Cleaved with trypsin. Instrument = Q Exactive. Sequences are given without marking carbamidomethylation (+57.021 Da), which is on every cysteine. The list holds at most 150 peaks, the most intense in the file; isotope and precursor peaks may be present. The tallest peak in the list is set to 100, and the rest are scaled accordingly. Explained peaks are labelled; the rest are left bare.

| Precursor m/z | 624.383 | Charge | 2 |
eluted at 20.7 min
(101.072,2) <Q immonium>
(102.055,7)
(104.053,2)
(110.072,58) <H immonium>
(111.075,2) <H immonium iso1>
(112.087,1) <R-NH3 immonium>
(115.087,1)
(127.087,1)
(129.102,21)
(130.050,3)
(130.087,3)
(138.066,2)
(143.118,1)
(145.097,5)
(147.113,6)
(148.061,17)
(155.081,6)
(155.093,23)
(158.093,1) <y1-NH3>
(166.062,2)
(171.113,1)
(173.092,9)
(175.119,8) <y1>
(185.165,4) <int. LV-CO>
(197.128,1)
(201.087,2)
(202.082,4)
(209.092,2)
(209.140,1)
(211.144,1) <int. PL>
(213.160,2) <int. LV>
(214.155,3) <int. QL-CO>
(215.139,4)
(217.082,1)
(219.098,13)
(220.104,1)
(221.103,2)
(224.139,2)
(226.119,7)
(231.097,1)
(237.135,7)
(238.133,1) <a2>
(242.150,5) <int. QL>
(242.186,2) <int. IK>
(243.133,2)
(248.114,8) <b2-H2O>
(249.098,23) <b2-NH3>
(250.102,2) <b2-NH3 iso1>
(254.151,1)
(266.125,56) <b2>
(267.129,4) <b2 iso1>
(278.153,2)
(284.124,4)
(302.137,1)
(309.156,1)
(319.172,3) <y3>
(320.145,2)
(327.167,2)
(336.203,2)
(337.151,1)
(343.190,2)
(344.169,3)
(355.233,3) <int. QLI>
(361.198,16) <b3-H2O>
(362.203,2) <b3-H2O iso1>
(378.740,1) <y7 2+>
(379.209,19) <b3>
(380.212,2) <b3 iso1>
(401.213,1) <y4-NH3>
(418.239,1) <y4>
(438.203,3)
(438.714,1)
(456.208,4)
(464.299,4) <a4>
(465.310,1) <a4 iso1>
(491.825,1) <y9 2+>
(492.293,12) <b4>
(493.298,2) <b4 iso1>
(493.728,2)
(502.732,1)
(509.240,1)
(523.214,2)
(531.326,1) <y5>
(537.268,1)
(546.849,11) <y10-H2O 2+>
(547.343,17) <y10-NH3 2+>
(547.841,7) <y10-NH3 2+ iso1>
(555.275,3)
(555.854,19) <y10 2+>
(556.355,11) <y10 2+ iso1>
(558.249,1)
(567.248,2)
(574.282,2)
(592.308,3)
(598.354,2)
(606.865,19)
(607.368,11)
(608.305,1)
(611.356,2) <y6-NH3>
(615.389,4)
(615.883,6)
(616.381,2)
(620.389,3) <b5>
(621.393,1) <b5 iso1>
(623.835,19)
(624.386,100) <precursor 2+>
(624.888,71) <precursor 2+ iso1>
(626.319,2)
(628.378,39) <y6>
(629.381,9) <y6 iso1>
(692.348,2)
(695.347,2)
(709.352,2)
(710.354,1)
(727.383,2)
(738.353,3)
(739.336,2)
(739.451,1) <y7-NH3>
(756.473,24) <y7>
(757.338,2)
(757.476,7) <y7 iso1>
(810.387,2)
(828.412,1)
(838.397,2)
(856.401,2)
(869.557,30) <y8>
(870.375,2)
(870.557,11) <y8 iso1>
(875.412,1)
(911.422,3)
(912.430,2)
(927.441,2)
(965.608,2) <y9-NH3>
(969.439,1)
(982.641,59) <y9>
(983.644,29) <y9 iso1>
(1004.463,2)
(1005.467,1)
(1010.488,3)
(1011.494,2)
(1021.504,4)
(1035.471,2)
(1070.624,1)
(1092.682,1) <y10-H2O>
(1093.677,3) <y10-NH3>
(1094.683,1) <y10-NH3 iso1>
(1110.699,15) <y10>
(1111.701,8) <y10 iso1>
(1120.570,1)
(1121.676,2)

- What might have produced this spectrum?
  HQLIKPLVGSR
Match probability: 99%
Probably mixed in: ATEPQTEVATAE, charge 2, m/z 623.79; its peaks: 148.061 -> y1; 173.092 -> b2; 219.098 -> y2; 302.137 -> b3; 320.145 -> y3; 757.338 -> b7; 856.401 -> b8; 927.441 -> b9